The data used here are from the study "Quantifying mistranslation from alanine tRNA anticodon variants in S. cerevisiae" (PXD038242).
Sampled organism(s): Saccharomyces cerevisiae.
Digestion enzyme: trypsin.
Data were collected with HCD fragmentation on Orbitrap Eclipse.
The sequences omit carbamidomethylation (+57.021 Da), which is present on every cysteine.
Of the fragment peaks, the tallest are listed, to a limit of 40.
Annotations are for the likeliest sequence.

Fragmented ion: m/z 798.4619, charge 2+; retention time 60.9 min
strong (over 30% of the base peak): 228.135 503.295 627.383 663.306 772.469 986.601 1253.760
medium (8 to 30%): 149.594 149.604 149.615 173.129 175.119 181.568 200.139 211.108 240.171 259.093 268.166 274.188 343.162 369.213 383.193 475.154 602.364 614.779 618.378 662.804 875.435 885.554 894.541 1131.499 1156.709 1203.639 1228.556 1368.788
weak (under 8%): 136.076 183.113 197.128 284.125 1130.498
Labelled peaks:
1253.760  y10
627.383  y10^2+
986.601  y8
772.469  y6
503.295  y4
228.135  b2
200.139  a2
175.119  y1
885.554  y7
1368.788  y11
268.166  int(PK[Acetyl])
602.364  y5
211.108  b2-NH3
343.162  b3
1156.709  y9
618.378  y10-H2O^2+
383.193  int(DPK[Acetyl])
369.213  int(PK[Acetyl]T)
240.171  int(PK[Acetyl]-CO)
Peptide call: NLDPK[Acetyl]TLK[Acetyl]VSQLR [90%]
Modifications: acetylation on K5 and acetylation on K8 | Monoisotopic mass: 1594.9043 Da | Explained intensity: 65% | Bonds covered: 9 of 12 | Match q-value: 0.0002 | Protein: Inner nuclear membrane protein HEH2 (HEH2, Q03281)